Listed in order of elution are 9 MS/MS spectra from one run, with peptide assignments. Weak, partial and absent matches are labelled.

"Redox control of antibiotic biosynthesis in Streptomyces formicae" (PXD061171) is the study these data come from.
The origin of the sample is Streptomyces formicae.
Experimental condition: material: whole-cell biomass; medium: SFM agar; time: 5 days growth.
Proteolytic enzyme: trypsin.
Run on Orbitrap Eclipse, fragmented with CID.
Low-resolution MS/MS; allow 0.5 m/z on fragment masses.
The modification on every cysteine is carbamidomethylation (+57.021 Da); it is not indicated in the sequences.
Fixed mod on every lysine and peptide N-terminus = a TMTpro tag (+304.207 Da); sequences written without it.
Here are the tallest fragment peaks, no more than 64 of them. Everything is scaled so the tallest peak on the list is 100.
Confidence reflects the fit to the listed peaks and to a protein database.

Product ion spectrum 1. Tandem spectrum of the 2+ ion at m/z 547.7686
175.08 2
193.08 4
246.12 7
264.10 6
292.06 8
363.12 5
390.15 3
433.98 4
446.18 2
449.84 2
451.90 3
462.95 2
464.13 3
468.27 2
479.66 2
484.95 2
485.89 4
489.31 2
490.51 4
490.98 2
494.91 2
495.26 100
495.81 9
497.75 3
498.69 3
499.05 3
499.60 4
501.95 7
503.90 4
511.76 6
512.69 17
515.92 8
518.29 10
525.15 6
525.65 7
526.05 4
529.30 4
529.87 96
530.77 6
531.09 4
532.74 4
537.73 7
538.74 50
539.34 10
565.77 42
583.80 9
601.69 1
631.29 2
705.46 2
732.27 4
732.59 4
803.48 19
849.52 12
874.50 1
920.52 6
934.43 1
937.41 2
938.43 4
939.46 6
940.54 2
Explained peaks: no ion series assigned
Peptide: unassigned

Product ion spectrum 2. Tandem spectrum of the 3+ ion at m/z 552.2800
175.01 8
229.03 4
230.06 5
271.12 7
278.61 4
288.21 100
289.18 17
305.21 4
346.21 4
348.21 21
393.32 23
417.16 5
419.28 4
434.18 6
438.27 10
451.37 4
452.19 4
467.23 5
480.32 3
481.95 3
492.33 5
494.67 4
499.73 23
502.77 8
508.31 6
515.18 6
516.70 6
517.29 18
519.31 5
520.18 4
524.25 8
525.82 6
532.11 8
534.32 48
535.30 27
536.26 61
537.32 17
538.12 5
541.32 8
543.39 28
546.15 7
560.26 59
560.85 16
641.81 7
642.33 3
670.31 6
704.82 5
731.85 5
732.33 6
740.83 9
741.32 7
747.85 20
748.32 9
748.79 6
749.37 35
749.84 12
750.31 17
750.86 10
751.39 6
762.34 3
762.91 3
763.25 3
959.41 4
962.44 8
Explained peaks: {"y1": 175.01, "b2": 419.28, "b5^2": 438.27, "b6^2": 502.77, "y4": 536.26, "y4 iso1": 537.32, "y8-18^2": 541.32, "b7^2": 560.26, "b8^2": 641.81, "b10^2": 740.83}
Peptide: GGHYREDYPTR
How sure: 0.90
Precursor mass error: -0.1 ppm
Share of listed intensity explained: 24%
Species: Streptomyces formicae
Residues whose order the peaks leave open: G1-G2, H3-R5, P9-T10

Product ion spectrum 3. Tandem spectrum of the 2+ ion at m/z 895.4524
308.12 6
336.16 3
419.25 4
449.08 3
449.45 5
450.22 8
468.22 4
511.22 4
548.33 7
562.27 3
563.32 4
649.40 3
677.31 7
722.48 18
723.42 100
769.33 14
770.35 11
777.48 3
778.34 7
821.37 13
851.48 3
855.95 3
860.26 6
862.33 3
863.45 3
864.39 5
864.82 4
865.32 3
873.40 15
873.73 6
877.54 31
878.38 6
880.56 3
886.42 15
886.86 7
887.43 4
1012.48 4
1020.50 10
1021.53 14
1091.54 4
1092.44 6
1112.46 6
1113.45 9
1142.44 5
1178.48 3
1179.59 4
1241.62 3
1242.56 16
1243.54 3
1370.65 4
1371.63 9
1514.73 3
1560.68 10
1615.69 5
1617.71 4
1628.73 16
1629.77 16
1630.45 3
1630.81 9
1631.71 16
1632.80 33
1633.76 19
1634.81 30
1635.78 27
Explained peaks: no ion series assigned
Peptide: unassigned

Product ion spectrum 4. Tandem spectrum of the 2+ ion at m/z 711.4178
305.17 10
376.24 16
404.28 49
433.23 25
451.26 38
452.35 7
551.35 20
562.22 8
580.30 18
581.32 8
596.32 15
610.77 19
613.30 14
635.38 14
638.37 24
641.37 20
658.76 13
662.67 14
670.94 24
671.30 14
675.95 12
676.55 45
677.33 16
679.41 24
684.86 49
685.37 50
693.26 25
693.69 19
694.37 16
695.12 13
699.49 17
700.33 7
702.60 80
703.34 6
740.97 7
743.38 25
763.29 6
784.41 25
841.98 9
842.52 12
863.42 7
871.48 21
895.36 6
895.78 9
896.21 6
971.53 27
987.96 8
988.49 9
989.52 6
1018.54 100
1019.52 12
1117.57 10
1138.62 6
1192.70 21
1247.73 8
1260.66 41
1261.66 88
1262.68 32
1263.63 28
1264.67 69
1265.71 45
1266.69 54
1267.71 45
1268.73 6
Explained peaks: no ion series assigned
Peptide: unassigned

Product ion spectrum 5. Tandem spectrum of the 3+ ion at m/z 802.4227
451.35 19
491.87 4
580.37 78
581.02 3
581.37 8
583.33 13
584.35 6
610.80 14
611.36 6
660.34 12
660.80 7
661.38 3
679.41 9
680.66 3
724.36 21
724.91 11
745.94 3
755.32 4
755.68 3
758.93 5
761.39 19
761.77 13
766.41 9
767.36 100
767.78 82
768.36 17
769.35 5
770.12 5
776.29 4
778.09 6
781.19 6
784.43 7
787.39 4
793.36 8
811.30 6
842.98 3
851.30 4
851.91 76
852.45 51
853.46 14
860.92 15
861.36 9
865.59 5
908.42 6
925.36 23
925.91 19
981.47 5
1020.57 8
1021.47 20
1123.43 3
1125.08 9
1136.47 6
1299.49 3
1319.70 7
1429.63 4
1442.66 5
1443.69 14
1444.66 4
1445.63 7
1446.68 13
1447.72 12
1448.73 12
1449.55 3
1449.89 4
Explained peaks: no ion series assigned
Peptide: unassigned

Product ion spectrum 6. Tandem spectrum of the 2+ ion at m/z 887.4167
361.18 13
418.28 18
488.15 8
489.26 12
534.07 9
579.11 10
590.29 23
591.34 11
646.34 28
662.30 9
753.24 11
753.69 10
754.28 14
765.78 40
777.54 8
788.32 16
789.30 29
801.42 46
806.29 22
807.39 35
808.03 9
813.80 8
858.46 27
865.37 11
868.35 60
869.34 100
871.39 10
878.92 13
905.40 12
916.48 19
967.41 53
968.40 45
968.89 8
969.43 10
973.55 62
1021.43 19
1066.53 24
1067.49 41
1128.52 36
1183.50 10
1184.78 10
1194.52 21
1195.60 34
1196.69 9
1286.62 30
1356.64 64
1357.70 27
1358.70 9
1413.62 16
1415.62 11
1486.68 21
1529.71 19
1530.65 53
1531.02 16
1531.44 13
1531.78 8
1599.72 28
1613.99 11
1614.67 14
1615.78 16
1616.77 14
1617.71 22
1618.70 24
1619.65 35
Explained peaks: no ion series assigned
Peptide: no confident match

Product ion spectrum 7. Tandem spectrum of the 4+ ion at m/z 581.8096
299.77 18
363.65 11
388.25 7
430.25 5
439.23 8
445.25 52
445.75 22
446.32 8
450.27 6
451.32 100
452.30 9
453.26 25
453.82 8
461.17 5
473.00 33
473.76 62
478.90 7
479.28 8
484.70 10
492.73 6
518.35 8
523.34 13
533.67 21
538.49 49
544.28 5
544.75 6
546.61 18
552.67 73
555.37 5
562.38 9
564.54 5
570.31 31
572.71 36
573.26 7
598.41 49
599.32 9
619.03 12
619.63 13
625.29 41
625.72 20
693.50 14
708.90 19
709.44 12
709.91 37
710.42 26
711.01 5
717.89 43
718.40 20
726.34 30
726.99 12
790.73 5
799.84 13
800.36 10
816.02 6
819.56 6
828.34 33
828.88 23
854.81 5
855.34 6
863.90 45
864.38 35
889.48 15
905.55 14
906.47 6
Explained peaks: no ion series assigned
Peptide: unidentified

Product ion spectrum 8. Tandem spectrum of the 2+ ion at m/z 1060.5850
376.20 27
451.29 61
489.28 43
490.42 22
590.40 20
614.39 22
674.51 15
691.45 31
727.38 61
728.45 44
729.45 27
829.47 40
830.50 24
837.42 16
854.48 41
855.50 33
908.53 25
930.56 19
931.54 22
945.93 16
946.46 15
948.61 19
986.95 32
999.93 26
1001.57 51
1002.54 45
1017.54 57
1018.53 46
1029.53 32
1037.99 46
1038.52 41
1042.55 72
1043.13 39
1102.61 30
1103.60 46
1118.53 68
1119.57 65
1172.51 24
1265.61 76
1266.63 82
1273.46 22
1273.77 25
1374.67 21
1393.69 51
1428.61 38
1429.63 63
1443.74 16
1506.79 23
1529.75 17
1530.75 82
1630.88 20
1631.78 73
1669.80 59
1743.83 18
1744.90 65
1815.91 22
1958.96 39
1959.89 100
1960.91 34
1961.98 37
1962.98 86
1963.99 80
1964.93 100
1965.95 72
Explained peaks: no ion series assigned
Peptide: none found

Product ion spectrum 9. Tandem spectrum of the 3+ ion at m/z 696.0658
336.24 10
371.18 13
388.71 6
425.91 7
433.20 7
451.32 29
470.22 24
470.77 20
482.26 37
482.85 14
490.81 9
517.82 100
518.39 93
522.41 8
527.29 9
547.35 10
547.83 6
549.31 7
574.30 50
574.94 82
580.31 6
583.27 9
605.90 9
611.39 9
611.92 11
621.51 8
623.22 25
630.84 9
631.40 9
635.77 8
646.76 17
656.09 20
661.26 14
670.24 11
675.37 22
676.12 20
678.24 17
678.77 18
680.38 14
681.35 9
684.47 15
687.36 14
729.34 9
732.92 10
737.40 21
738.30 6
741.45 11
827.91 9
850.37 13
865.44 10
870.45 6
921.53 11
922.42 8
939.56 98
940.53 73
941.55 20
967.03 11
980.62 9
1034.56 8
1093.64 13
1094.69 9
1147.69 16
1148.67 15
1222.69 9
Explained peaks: {"y3-18 or y7^2": 371.18, "b5^2": 425.91, "y9^2": 470.22, "b6^2": 482.26, "b7^2 or y10-18^2": 517.82, "y10^2": 527.29, "y5": 547.35, "b8^2": 574.30, "b9^2": 623.22, "y7": 741.45, "b5": 850.37, "y9": 939.56, "y9 iso1": 940.53, "b7": 1034.56, "b8": 1147.69}
Peptide: YAPDVIALPTPPGTTLR
How sure: 0.80